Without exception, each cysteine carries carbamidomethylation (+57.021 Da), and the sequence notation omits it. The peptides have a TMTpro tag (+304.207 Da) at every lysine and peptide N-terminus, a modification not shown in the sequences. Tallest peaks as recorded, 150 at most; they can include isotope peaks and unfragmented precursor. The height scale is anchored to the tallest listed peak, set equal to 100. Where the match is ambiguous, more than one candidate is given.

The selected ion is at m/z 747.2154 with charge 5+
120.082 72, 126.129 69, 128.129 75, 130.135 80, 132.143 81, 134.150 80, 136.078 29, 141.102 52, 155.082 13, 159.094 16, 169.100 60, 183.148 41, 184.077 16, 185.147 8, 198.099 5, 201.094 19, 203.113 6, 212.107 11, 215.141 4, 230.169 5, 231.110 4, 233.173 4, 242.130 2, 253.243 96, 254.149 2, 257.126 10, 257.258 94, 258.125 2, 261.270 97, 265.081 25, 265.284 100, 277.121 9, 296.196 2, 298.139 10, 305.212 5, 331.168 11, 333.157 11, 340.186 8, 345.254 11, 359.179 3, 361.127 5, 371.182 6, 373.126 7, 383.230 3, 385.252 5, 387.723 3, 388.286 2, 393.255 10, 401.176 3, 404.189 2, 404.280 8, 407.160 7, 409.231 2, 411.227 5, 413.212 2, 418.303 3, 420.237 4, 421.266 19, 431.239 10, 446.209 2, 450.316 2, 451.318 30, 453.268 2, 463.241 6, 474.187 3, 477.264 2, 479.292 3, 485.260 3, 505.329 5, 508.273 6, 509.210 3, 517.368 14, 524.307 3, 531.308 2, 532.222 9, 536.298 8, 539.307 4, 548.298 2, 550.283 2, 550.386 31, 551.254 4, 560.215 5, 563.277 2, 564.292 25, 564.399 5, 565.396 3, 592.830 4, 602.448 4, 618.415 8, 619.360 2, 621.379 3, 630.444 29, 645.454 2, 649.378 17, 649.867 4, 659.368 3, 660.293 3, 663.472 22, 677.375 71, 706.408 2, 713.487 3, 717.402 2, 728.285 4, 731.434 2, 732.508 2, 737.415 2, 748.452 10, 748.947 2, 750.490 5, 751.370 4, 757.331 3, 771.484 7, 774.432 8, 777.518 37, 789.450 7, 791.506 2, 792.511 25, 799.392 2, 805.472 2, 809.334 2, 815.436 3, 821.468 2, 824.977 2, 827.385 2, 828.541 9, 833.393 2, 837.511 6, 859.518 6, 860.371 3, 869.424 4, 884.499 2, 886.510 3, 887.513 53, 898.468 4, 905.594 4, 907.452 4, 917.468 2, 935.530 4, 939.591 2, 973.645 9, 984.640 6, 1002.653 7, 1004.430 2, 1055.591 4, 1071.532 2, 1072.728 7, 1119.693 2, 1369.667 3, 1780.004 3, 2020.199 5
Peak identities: 120.082 = immonium F; 126.129 = reporter ion; 128.129 = reporter ion; 130.135 = reporter ion; 132.143 = reporter ion; 134.150 = reporter ion; 298.139 = PAE internal; 305.212 = whole tag; 340.186 = PLE internal; 420.237 = b1; 451.318 = y1; 453.268 = PLEI internal; 477.264 = b2; 508.273 = PLPAE internal; 524.307 = PAEIL internal; 536.298 = a3; 550.386 = y2; 564.292 = b3; 645.454 = y3-H2O; 649.378 = a4; 659.368 = b4-H2O; 663.472 = y3; 677.375 = b4; 774.432 = b5; 792.511 = y4; 859.518 = a6; 887.513 = b6; 905.594 = y5; 984.640 = y6-H2O; 1002.653 = y6; 1055.591 = b8
Candidate: DGSIPLPAEILAGGCAGGSQVIFTNPLEIVK
Match confidence: 90%
Modified residues: only the fixed ones
Theoretical neutral mass: 3731.0465 Da
Explained intensity: 41%
Bond coverage: 13 of 30
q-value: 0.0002
Observed mass: 3731.041 Da

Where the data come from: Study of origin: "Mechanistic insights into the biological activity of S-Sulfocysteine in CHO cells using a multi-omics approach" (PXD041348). Origin (species): Cricetulus griseus. The sample: run type: fraction series; strain: CHO-K1 GS; material: cells; extract: tryptic peptides, high pH reversed-phase fraction; fraction: fraction 4. Peptides were produced with trypsin as the protease. For these measurements the instrument was timsTOF Pro.